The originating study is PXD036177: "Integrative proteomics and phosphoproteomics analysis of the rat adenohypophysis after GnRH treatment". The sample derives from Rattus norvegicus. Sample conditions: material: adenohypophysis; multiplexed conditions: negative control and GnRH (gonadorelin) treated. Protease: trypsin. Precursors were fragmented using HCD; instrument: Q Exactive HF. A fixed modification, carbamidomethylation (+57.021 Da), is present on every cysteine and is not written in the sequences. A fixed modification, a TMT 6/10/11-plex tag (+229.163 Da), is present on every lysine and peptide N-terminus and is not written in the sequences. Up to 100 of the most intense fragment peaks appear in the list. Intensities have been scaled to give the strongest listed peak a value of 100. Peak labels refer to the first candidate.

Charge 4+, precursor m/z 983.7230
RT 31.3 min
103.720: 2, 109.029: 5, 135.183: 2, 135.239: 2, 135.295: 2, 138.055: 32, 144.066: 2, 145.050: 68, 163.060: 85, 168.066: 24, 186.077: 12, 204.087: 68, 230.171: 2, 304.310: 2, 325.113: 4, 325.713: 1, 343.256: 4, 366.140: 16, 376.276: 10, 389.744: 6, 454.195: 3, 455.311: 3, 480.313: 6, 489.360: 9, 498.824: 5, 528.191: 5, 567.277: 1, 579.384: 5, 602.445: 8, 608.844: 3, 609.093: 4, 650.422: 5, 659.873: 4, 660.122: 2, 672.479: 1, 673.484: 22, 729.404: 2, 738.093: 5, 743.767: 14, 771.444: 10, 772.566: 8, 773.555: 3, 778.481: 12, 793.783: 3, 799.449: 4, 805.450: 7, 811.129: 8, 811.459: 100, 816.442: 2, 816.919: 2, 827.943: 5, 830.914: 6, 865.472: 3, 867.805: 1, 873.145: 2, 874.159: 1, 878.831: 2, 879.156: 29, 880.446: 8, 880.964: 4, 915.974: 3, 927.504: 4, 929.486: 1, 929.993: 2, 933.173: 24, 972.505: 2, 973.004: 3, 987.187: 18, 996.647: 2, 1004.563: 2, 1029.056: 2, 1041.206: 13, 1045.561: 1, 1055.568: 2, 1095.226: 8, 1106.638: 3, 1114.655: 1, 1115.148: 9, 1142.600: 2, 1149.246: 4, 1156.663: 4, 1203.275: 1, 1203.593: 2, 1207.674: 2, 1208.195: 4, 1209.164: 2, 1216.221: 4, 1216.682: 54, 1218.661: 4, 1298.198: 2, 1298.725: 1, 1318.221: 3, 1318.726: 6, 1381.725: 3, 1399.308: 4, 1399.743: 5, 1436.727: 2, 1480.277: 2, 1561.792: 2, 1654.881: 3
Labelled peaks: 376.276 y1+ +K | 489.360 y2+ +L | 602.445 y3+ +L | 673.484 y4+ +A | 455.311 y6++ +HV | 996.647 y7+ +S | 498.824 y7++ | 343.256 b1+ +L | 480.313 b2+ +H | 579.384 b3+ +V | 650.422 b4+ +A | 325.713 b4++ | 778.481 b5+ +Q | 389.744 b5++ | 1004.563 b7+ +PE | 927.504 b15++ | 138.055 ox HexNAc fragment | 144.066 ox HexNAc fragment | 168.066 ox HexNAc-2H2O | 186.077 ox HexNAc-H2O | 204.087 ox HexNAc | 366.140 ox HexHexNAc | 528.191 ox Hex2HexNAc | 608.844 Y1++++ | 743.767 Y0+++ | 811.459 Y1+++ | 879.156 Y2+++ | 933.173 Y3+++ | 987.187 Y4+++ | 1041.206 Y5+++ | 1115.148 Y0++ | 1216.682 Y1++ | 1318.221 Y2++ | 1480.277 Y4++ | 230.171 cleaved tag | 609.093 Y1++++ iso1 | 1318.726 Y2++ iso1
Top hit: LHVAQPEN(HexNAc2Hex8)DSHVALLK (0.90)
Molecular formula: C158[13C]8H273N27[15N]2O78
Precursor mass error: +3.4 ppm
Protein: GPI inositol-deacylase (Pgap1, Q765A7)
Organism: Rattus norvegicus
Order not shown by the fragments: P6-E7, N8-D9, H11-V12